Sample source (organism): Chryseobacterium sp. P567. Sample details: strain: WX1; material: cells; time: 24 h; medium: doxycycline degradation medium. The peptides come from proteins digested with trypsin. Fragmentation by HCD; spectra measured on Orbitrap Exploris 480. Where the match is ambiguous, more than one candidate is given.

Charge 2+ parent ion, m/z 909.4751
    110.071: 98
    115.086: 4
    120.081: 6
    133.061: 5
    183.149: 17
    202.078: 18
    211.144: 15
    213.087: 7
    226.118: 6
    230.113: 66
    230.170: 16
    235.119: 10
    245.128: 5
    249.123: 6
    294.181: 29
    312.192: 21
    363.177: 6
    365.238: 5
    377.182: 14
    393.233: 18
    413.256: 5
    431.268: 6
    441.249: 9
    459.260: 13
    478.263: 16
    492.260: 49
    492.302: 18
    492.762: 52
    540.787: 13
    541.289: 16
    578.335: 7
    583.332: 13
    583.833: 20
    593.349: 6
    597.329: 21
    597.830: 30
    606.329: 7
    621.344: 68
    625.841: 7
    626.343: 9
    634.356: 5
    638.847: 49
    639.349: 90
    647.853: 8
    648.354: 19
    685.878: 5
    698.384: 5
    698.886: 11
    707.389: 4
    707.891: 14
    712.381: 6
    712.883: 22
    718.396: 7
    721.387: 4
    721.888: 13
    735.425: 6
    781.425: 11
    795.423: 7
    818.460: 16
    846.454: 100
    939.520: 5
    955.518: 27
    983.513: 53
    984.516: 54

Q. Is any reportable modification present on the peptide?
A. Yes. Reportable: a TMT 6/10/11-plex tag on the N-terminus.

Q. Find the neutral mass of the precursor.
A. 1816.936 Da, which is the difference m/z − 1.00728 multiplied by 2.

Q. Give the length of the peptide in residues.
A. Length: 13 residues.

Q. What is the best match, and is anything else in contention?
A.
  (tmt)-YVEPQHPLTFFPN, firm

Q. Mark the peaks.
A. b5 = 846.454; imm. H = 110.071; b3 = 621.344; y2 = 230.113; b6 M+1 = 984.516; b6 = 983.513; b6++ M+1 = 492.762; b6++ = 492.260; b9-H2O++ = 638.847; b8++ M+1 = 597.830; internal PLT-H2O = 294.181; a6 = 955.518; b8++ = 597.329; internal PLT = 312.192; b2 = 492.302; b1 = 393.233; internal PL-CO = 183.149; cleaved tag = 230.170; b7++ M+1 = 541.289; a5 = 818.460; internal PL = 211.144; y3 = 377.182; b7++ = 540.787; internal PLTF = 459.260; internal HP = 235.119; b9++ = 647.853; y2-NH3 = 213.087; b4 = 718.396; internal PLTFF = 606.329; internal PQ = 226.118; a3 = 593.349; imm. F = 120.081; b10-H2O++ = 712.381; internal TF = 249.123; internal PQH = 363.177; a1 = 365.238; internal FP = 245.128; y1 = 133.061; b10++ = 721.387

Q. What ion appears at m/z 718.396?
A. The ion observed at m/z 718.396 is b4. It represents the first 4 residues (YVEP), charge 1+.